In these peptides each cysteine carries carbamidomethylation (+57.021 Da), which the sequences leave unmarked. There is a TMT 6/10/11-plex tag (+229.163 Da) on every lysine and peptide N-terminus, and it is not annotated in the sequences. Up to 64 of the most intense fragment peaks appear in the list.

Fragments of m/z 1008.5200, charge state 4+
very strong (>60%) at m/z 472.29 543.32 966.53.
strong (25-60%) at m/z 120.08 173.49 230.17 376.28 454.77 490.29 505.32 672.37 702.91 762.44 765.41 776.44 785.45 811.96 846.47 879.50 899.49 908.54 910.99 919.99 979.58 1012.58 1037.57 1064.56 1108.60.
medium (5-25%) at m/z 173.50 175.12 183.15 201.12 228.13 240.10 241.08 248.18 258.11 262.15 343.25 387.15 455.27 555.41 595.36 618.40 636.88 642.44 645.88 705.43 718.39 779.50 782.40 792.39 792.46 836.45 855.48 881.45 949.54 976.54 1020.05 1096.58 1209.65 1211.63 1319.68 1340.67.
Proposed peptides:
- LLVSHEAPLTGGFASEISSTVQEECFLNLEAPISR, high
Mods: only the fixed ones
Elemental formula: C175[13C]4H285N44[15N]O58S
Calculated monoisotopic mass: 4030.0560 Da
Share of listed intensity explained: 63%
Backbone bonds with an ion: 24 of 34
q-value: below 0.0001
Neutral mass: 4030.051 Da
Stretches of unproven order: L2-V3, P8-L9, S19-E24, C25-F26, P32-I33
Assigned peaks: y1 +R = 175.12; y2 +S = 262.15; y4 +PI = 472.29; y5 +A = 543.32; y6 +E = 672.37; y7 +L = 785.45; y8 +N = 899.49; y9 +L = 1012.58; y11 +CF = 1319.68; b1 +L = 343.25; b3 +LV = 555.41; b4 +S = 642.44; b5 +H = 779.50; b6 +E = 908.54; b6^2+ = 454.77; b7 +A = 979.58; b7^2+ = 490.29; b9^2+ +PL = 595.36; b10^2+ +T = 645.88; b12^2+ +GG = 702.91; b13^2+ +F = 776.44; b14^2+ +A = 811.96; b15^2+ +S = 855.48; b16^2+ +E = 919.99; b17^2+ +I = 976.54; b18^2+ +S = 1020.05; y4-NH3^2+ = 228.13; b10-H2O^2+ = 636.88; b15-H2O^2+ = 846.47; b16-H2O^2+ = 910.99; int. IS = 201.12; int. QE-H2O = 240.10; int. QE = 258.11; int. QEE = 387.15; imm F = 120.08; tag ion = 230.17
Probably co-isolated: YFAGNLASGGAAGATSLCFVYPLDFAR, charge 3, m/z 1009.17; its peaks: y6 = 718.39; b5 = 782.40; y7 = 881.45; b7 = 966.53

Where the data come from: Sample from Sus scrofa domesticus. The sample: strain: Large White; material: myocardial tissue. The peptides result from digestion with trypsin. Fragmentation by HCD; spectra measured on Orbitrap Fusion.